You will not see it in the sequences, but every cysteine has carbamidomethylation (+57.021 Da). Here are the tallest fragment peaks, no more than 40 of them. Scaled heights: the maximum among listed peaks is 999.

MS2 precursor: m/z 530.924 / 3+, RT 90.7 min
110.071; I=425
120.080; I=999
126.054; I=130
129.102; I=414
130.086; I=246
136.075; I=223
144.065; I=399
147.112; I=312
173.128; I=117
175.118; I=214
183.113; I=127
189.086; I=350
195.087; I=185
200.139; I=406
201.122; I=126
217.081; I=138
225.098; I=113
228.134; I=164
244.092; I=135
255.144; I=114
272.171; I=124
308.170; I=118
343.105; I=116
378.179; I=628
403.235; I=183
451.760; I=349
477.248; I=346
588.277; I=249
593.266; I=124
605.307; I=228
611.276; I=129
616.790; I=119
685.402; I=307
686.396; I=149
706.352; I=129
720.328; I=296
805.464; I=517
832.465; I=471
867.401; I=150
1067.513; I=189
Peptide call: DTLGHSLFDQVCAK [confident, 99%]
Mods: only the fixed ones
Elemental formula: C68H107N19O23S
Calculated monoisotopic mass: 1589.7508 Da
Share of listed intensity explained: 64%
Taxon: Mytilus edulis
Measured neutral mass: 1589.750 Da
Stretches of unproven order: D1-T2, L3-H5, C12-A13
Peak identities:
| m/z | ion |
|---|---|
| 110.071 | H immonium |
| 120.080 | F immonium |
| 129.102 | y1-H2O |
| 130.086 | y1-NH3 |
| 147.112 | y1 |
| 189.086 | a2 |
| 195.087 | internal-GH |
| 200.139 | y2-H2O |
| 201.122 | y2-NH3 |
| 217.081 | b2 |
| 225.098 | internal-HS |
| 228.134 | internal-QV |
| 244.092 | internal-DQ |
| 308.170 | internal-LGH |
| 378.179 | y3 |
| 477.248 | y4 |
| 588.277 | y5-NH3 |
| 593.266 | b6-H2O |
| 605.307 | y5 |
| 611.276 | b6 |
| 706.352 | b7-H2O |
| 720.328 | y6 |
| 867.401 | y7 |
| 1067.513 | y9 |

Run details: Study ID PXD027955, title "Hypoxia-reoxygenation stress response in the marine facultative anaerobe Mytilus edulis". The sample under study is from Mytilus edulis. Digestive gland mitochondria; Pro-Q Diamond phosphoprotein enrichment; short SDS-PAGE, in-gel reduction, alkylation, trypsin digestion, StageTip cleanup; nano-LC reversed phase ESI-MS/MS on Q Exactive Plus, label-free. Experimental condition: material: digestive gland mitochondria; extract: phosphoprotein enrichment; treatment: normoxic control. Enzyme: trypsin.